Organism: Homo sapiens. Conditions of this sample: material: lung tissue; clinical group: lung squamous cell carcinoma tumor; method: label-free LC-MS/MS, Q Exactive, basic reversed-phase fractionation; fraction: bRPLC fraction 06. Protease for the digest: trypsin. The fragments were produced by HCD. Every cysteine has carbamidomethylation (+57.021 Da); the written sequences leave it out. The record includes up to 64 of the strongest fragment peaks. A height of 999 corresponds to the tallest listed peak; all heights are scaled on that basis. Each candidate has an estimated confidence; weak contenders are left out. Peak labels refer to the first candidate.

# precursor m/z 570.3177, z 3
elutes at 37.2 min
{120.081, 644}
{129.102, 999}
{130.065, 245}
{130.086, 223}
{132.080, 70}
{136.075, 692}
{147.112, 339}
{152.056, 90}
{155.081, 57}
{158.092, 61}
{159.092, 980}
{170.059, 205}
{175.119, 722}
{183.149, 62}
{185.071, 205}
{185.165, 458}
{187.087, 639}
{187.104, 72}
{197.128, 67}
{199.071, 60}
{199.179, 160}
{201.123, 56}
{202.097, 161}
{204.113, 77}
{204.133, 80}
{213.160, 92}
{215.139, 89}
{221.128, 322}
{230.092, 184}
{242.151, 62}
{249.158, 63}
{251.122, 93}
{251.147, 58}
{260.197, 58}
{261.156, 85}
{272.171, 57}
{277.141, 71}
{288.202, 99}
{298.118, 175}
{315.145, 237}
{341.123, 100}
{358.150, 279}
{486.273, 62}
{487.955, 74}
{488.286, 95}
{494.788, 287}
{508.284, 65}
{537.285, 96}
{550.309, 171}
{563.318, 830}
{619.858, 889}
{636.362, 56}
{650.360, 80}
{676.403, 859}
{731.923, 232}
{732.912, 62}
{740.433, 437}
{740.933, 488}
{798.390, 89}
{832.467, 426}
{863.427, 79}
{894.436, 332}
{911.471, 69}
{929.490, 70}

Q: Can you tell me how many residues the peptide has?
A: The peptide is 13 residues long.

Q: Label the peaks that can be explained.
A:
175.119 → y1 +R
288.202 → y2 +I
508.284 → y4 +GY
832.467 → y7 +PQV
494.788 → y8++ +R
563.318 → y9++ +H
619.858 → y10++ +L
676.403 → y11++ +L
740.433 → y12++ +Q
230.092 → b1 +(+43.01)-W
358.150 → b2 +Q
158.092 → y1-NH3
486.273 → y8-NH3++
731.923 → y12-NH3++
341.123 → b2-NH3
202.097 → a1
242.151 → int(QL)
136.075 → Y immonium
159.092 → W immonium
740.933 → y12++ 13C

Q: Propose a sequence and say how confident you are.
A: (+43.01)-WQLLHRPQVGYIR, 0.99

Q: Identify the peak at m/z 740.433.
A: The annotation at m/z 740.433 is y12++, which stands for the last 12 residues (QLLHRPQVGYIR), charge 2+.